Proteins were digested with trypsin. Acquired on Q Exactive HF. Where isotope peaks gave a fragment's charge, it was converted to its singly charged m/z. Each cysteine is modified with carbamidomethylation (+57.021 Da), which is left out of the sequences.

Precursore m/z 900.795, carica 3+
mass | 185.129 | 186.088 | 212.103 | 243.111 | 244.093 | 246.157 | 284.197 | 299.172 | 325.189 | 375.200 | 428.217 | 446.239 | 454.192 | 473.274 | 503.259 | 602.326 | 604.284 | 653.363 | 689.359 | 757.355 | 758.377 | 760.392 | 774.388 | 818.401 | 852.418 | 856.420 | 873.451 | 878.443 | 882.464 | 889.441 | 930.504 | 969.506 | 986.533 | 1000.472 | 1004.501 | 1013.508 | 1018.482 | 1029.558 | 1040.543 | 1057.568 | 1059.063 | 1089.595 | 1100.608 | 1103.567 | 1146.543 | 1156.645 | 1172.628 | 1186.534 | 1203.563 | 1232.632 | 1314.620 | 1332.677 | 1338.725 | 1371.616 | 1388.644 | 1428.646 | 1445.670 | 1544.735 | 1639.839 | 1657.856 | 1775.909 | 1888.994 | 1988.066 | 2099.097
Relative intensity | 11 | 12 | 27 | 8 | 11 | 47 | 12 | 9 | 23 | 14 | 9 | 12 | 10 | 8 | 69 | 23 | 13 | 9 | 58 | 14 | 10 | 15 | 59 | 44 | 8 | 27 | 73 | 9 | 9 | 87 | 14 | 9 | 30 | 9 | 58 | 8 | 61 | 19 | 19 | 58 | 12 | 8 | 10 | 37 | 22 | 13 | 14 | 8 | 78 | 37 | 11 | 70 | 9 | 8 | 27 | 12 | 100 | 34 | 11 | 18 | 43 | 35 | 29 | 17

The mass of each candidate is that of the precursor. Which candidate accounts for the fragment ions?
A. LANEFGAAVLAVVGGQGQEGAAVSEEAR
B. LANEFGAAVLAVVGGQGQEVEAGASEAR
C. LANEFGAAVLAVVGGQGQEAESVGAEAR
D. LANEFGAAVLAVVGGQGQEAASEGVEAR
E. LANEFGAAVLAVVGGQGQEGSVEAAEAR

(C)

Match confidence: firm, 99%
What each peak is: 246.157 is y2; 375.200 is y3; 446.239 is y4; 503.259 is y5; 602.326 is y6; 689.359 is y7; 818.401 is y8; 889.441 is y9; 1018.482 is y10; 1146.543 is y11; 1203.563 is y12; 1388.644 is y14; 1445.670 is y15; 1544.735 is y16; 185.129 is b2; 299.172 is b3; 428.217 is b4; 774.388 is b8; 873.451 is b9; 986.533 is b10; 1057.568 is b11; 1156.645 is b12; 1000.472 is y10-H2O; 1186.534 is y12-NH3; 1371.616 is y14-NH3; 1428.646 is y15-NH3; 757.355 is b8-NH3; 856.420 is b9-NH3; 969.506 is b10-NH3; 1040.543 is b11-NH3; 186.088 is AN internal; 243.111 is GGQ internal; 244.093 is NE internal; 284.197 is AVL internal